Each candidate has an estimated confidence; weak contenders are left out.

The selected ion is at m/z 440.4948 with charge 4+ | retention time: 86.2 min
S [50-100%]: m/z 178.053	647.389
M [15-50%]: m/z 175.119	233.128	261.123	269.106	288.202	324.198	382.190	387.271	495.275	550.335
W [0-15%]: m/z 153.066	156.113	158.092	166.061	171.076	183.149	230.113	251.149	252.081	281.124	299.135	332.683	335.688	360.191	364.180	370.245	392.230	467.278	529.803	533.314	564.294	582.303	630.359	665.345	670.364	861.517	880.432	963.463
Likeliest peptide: MHLLSTQSTIPYVLR [secure]
Modified residues: none
Chemical formula: C79H131N21O22S
Error: +0.2 ppm
Share of listed intensity explained: 71%
Backbone bonds with an ion: 10 of 14
Protein match: Fibrinogen gamma chain (fgg, A0A1S3RF10)
Residues: 252-266
Organism: Salmo salar
Order not shown by the fragments: M1-H2, T6-S8, T9-I10
Annotated peaks: y1-NH3 at 158.092, y1 at 175.119, TQ internal at 230.113, PY-CO internal at 233.128, HL internal at 251.149, PY internal at 261.123, b2 at 269.106, y2 at 288.202, y5++ at 324.198, PYV internal at 360.191, b3-H2O at 364.180, y3-NH3 at 370.245, b3 at 382.190, y3 at 387.271, a4 at 467.278, b4 at 495.275, y9-H2O++ at 529.803, y4 at 550.335, b5-H2O at 564.294, b5 at 582.303, y5-NH3 at 630.359, y5 at 647.389, b6-H2O at 665.345, y7 at 861.517, b8-H2O at 880.432

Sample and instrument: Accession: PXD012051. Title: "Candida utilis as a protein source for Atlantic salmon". The sample was taken from Salmo salar. The protease here was trypsin. Recorded on Q Exactive.